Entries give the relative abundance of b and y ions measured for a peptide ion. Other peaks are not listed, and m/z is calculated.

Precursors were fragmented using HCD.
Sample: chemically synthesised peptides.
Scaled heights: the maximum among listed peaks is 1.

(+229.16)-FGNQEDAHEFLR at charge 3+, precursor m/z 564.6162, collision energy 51
-----
175.119 : 1.00 = y1
288.203 : 0.13 = y2
351.190 : 0.05 = y5(2+)
377.239 : 0.96 = b1
434.260 : 0.91 = b2
435.271 : 0.57 = y3
548.303 : 0.68 = b3
564.314 : 0.38 = y4
676.362 : 0.14 = b4
701.373 : 0.08 = y5
772.410 : 0.08 = y6
805.404 : 0.05 = b5
920.431 : 0.14 = b6
991.468 : 0.01 = b7
-----

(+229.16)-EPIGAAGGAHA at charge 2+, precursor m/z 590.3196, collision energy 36
-----
227.114 : 1.00 = y2
298.151 : 0.09 = y3
355.172 : 0.07 = y4
359.213 : 0.63 = b1
412.194 : 0.11 = y5
456.266 : 0.04 = b2
483.231 : 0.08 = y6
545.796 : 0.22 = b10(2+)
569.350 : 0.18 = b3
611.290 : 0.07 = y8
626.371 : 0.16 = b4
697.408 : 0.30 = b5
768.445 : 0.19 = b6
821.426 : 0.22 = y10
825.467 : 0.12 = b7
882.488 : 0.60 = b8
953.525 : 0.87 = b9
-----

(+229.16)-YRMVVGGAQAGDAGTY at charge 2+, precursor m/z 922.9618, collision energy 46
-----
182.081 : 0.71 = y1
283.129 : 0.19 = y2
393.234 : 0.29 = b1
532.300 : 1.00 = b8(2+)
549.335 : 0.31 = b2
596.329 : 0.49 = b9(2+)
660.358 : 0.09 = b11(2+)
680.375 : 0.15 = b3
717.872 : 0.14 = b12(2+)
779.444 : 0.13 = b4
878.512 : 0.10 = b5
935.533 : 0.10 = b6
992.555 : 0.15 = b7
1063.592 : 0.19 = b8
1191.651 : 0.05 = b9
-----

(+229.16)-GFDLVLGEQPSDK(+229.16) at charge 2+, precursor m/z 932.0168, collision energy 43
-----
287.192 : 0.12 = b1
376.276 : 0.37 = y1
434.260 : 0.08 = b2
491.303 : 0.06 = y2
549.287 : 1.00 = b3
578.335 : 0.04 = y3
662.371 : 0.42 = b4
675.387 : 0.33 = y4
761.440 : 0.24 = b5
803.446 : 0.01 = y5
874.524 : 0.07 = b6
931.545 : 0.06 = b7
989.510 : 0.04 = y7
1060.588 : 0.05 = b8
1102.594 : 0.02 = y8
1188.646 : 0.02 = b9
-----

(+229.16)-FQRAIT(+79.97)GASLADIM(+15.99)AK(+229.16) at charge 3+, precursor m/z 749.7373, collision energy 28
-----
297.678 : 0.22 = y3(2+)
331.203 : 0.18 = b3(2+)
354.220 : 0.13 = y4(2+)
366.721 : 0.15 = b4(2+)
376.276 : 0.65 = y1
423.263 : 0.48 = b5(2+)
447.252 : 0.11 = y6(2+)
447.313 : 0.67 = y2
513.770 : 0.11 = b6(2+)
542.281 : 0.10 = b7(2+)
577.800 : 0.74 = b8(2+)
594.348 : 0.76 = y3
621.316 : 0.21 = b9(2+)
677.858 : 0.12 = b10(2+)
707.432 : 0.68 = y4
713.376 : 1.00 = b11(2+)
770.890 : 1.00 = b12(2+)
822.459 : 0.49 = y5
827.432 : 0.53 = b13(2+)
893.496 : 0.48 = y6
900.949 : 0.15 = b14(2+)
936.468 : 0.16 = b15(2+)
1006.580 : 0.20 = y7
1093.612 : 0.22 = y8
1221.671 : 0.36 = y10
-----